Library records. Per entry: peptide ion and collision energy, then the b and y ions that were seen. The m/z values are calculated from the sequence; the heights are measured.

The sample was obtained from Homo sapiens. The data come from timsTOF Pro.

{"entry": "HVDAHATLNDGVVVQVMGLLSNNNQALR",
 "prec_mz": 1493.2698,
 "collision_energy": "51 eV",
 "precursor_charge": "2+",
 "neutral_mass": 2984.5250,
 "data": [[560.258,1.00,"b5"],[631.295,0.27,"b6"],[916.460,0.98,"y8"],[1074.496,0.21,"b10"],[1230.586,0.81,"b12"],[1557.817,0.50,"y14"]]}

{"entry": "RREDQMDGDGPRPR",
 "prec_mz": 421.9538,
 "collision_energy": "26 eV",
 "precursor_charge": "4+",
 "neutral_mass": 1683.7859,
 "data": [[263.166,0.32,"y4++"],[272.172,0.16,"y2"],[279.143,1.00,"b4++"],[291.677,0.90,"y5++"],[313.210,0.23,"b2"],[343.172,0.38,"b5++"],[377.701,0.65,"y7++"],[408.693,0.38,"b6++"],[428.273,0.10,"y3"],[435.215,0.43,"y8++"],[442.252,0.05,"b3"],[466.206,0.26,"b7++"],[494.717,0.31,"b8++"],[500.735,0.20,"y9++"],[552.230,0.24,"b9++"],[557.279,0.31,"b4"],[564.764,0.21,"y10++"],[580.741,0.28,"b10++"],[629.267,0.16,"b11++"],[685.338,0.10,"b5"],[686.799,0.24,"y12++"]]}

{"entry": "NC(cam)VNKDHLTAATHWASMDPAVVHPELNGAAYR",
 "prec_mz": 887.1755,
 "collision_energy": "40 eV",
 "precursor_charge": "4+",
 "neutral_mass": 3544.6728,
 "data": [[275.081,0.89,"b2"],[495.754,0.71,"y9++"],[564.283,0.30,"y10++"],[577.275,0.54,"b10++"],[651.321,0.55,"y6"],[731.846,0.36,"b13++"],[747.397,1.00,"y14++"],[764.405,0.46,"y7"],[860.405,0.60,"b15++"],[949.465,0.55,"y18++"],[969.441,0.42,"b17++"],[981.457,0.12,"b8"],[990.500,0.68,"y9"],[1026.954,0.49,"b18++"],[1042.505,0.48,"y19++"],[1111.034,0.76,"y20++"],[1161.558,0.31,"y21++"]]}

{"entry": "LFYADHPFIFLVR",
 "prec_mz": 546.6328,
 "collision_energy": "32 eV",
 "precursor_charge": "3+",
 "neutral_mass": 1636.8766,
 "data": [[261.160,0.20,"b2"],[274.187,0.09,"y2"],[387.271,0.23,"y3"],[397.750,0.07,"y6++"],[424.223,0.05,"b3"],[446.276,0.11,"y7++"],[495.260,0.04,"b4"],[514.806,0.17,"y8++"],[534.340,0.29,"y4"],[572.319,0.12,"y9++"],[607.838,0.19,"y10++"],[610.287,0.05,"b5"],[647.424,0.37,"y5"],[689.369,0.25,"y11++"],[747.346,0.07,"b6"],[762.904,0.15,"y12++"],[794.492,0.42,"y6"],[844.399,0.06,"b7"],[891.545,1.00,"y7"],[991.467,0.06,"b8"],[1028.604,0.11,"y8"],[1143.631,0.09,"y9"],[1214.668,0.02,"y10"],[1251.620,0.07,"b10"],[1377.731,0.02,"y11"]]}

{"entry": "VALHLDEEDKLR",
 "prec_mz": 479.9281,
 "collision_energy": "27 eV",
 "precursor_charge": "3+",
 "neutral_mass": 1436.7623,
 "data": [[266.166,0.63,"y4++"],[288.203,0.64,"y2"],[330.687,0.24,"y5++"],[416.298,0.91,"y3"],[421.256,0.45,"b4"],[452.722,0.25,"y7++"],[509.264,0.65,"y8++"],[531.325,0.39,"y4"],[534.340,0.30,"b5"],[577.794,1.00,"y9++"],[632.333,0.10,"b11++"],[634.336,0.71,"y10++"],[649.367,0.25,"b6"],[660.367,0.65,"y5"],[669.854,0.30,"y11++"],[778.409,0.23,"b7"],[789.410,0.53,"y6"],[904.437,0.44,"y7"],[907.452,0.19,"b8"],[1017.521,0.86,"y8"],[1154.580,0.11,"y9"]]}

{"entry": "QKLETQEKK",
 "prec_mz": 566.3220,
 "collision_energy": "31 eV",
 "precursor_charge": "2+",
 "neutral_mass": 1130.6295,
 "data": [[275.208,0.75,"y2"],[370.245,0.50,"b3"],[499.287,0.38,"b4"],[633.357,0.36,"y5"],[762.399,0.34,"y6"],[857.436,1.00,"b7"],[875.483,1.00,"y7"],[985.531,0.16,"b8"],[1003.578,0.95,"y8"]]}

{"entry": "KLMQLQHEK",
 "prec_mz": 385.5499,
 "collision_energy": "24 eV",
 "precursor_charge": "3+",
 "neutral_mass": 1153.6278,
 "data": [[276.155,0.39,"y2"],[373.227,0.31,"b3"],[413.214,0.92,"y3"],[501.285,1.00,"b4"],[513.774,0.70,"y8++"],[541.273,0.14,"y4"],[654.357,0.62,"y5"],[782.416,0.14,"y6"],[913.456,0.31,"y7"]]}

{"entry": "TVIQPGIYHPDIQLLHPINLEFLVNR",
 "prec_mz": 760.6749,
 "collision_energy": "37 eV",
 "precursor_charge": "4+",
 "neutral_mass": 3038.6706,
 "data": [[289.162,1.00,"y2"],[314.207,0.38,"b3"],[388.230,0.42,"y3"],[389.216,0.80,"y6++"],[442.266,0.46,"b4"],[445.758,0.10,"y7++"],[501.314,0.12,"y4"],[539.319,0.11,"b5"],[559.322,0.71,"y9++"],[607.848,0.47,"y10++"],[648.383,0.32,"y5"],[667.859,0.28,"b12++"],[676.378,0.99,"y11++"],[732.920,0.13,"y12++"],[777.425,0.43,"y6"],[789.462,0.28,"y13++"],[844.972,0.36,"b15++"],[853.491,0.59,"y14++"],[890.509,0.33,"y7"],[910.033,0.57,"y15++"],[913.502,0.10,"b16++"],[967.547,0.50,"y16++"],[1004.552,0.51,"y8"],[1016.073,0.84,"y17++"],[1018.570,0.55,"b18++"],[1084.602,0.20,"y18++"],[1117.636,0.43,"y9"],[1166.134,0.42,"y19++"],[1214.689,0.43,"y10"],[1222.676,0.41,"y20++"],[1299.713,0.48,"y22++"]]}

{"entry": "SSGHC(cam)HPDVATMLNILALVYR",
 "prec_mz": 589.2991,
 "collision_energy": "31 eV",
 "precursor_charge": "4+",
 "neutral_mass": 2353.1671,
 "data": [[311.190,0.27,"y5++"],[333.624,0.24,"b6++"],[338.182,0.60,"y2"],[369.152,0.24,"b4"],[437.251,0.55,"y3"],[439.664,0.05,"b8++"],[489.198,0.24,"b9++"],[524.717,0.22,"b10++"],[529.182,0.24,"b5"],[550.335,0.65,"y4"],[575.241,0.40,"b11++"],[621.372,1.00,"y5"],[640.761,0.36,"b12++"],[666.241,0.25,"b6"],[697.303,0.11,"b13++"],[734.456,0.29,"y6"],[754.324,0.26,"b14++"],[810.867,0.22,"b15++"],[847.540,0.05,"y7"],[878.321,0.23,"b8"],[961.583,0.10,"y8"],[977.389,0.22,"b9"],[1074.667,0.10,"y9"],[1149.474,0.10,"b11"],[1280.515,0.10,"b12"]]}

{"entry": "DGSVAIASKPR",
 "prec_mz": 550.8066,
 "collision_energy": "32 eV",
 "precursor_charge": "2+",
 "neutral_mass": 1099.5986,
 "data": [[260.088,0.24,"b3"],[272.172,0.17,"y2"],[359.156,0.26,"b4"],[400.267,0.07,"y3"],[430.193,0.42,"b5"],[487.299,0.23,"y4"],[543.277,0.06,"b6"],[558.336,1.00,"y5"],[614.314,0.11,"b7"],[671.420,0.62,"y6"],[701.346,0.02,"b8"],[742.457,0.83,"y7"],[841.525,0.24,"y8"],[926.494,0.04,"b10"],[928.557,0.02,"y9"]]}

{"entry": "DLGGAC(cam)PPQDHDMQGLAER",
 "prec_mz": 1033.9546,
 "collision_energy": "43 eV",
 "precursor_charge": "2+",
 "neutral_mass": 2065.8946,
 "data": [[414.198,0.63,"b5"],[545.304,0.30,"y5"],[896.393,0.59,"b9"],[919.430,0.29,"y8"],[1011.420,0.61,"b10"],[1056.489,1.00,"y9"],[1394.546,0.13,"b13"]]}